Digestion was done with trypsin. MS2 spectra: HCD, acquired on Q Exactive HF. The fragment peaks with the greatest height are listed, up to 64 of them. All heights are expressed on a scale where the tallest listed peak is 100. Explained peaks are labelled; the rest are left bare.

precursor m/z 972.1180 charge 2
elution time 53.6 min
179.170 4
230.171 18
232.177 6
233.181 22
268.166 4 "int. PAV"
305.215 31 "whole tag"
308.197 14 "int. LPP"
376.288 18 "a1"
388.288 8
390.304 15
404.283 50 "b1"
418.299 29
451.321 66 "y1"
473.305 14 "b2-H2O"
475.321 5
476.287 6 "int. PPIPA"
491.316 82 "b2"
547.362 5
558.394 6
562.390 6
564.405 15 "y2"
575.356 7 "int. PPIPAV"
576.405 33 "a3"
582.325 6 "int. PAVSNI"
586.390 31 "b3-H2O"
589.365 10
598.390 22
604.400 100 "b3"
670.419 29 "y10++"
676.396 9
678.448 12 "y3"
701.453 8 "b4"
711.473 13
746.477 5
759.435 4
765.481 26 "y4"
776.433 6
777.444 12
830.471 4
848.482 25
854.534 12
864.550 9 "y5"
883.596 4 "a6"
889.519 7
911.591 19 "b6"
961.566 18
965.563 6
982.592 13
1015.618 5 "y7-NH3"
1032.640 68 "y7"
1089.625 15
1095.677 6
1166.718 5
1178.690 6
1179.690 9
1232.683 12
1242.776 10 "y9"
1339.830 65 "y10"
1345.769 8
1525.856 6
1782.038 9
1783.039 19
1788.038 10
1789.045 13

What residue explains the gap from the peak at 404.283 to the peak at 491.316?
Gap 87.033: serine (S), residue mass 87.032.

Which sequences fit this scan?
- [TMTpro]-VSLPPIPAVSNIK[TMTpro]	0.99

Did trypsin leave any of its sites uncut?
Missed sites: 0.

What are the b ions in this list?
b1, b2, b3, b4 and b6.